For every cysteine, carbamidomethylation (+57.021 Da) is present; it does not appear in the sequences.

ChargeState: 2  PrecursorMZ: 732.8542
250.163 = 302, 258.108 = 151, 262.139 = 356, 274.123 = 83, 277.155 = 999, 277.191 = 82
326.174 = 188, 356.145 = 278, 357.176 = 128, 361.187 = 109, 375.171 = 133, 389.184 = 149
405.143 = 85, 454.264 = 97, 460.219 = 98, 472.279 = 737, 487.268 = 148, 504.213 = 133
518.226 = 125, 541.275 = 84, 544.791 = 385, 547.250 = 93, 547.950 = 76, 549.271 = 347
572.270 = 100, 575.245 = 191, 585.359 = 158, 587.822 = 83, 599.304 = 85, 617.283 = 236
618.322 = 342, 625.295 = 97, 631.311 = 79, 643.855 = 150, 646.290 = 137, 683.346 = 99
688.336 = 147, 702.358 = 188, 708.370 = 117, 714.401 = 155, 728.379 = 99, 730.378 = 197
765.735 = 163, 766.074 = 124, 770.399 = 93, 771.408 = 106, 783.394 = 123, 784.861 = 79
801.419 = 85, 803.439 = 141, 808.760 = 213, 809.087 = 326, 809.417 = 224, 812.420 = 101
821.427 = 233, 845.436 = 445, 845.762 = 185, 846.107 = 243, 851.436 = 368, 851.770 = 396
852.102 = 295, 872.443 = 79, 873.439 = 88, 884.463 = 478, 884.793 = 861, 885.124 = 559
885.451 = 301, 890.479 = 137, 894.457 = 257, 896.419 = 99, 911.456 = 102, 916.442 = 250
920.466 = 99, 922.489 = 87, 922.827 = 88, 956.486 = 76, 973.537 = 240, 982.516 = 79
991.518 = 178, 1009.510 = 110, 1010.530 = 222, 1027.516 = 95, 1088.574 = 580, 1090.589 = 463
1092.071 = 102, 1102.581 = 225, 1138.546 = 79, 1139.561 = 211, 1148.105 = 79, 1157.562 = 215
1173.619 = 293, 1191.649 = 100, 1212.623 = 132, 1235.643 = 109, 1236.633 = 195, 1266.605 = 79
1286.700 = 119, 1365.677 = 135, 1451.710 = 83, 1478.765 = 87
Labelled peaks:
549.271 → y6
730.378 → b7
801.419 → b8
916.442 → b9
1157.562 → b12
646.290 → y7-18
783.394 → b8-18
1139.561 → b12-18
Candidate: VLSDMAIADPSGFAA
Assignment confidence: 0.70

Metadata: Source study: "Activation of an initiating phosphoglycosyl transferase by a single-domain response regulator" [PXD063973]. The sample material stems from Myxococcus xanthus DK 1622. Experimental condition: strain: DK1622 background; material: cells. Digestion protease: trypsin. The instrument in this experiment was Orbitrap Exploris 480; ions were fragmented by HCD.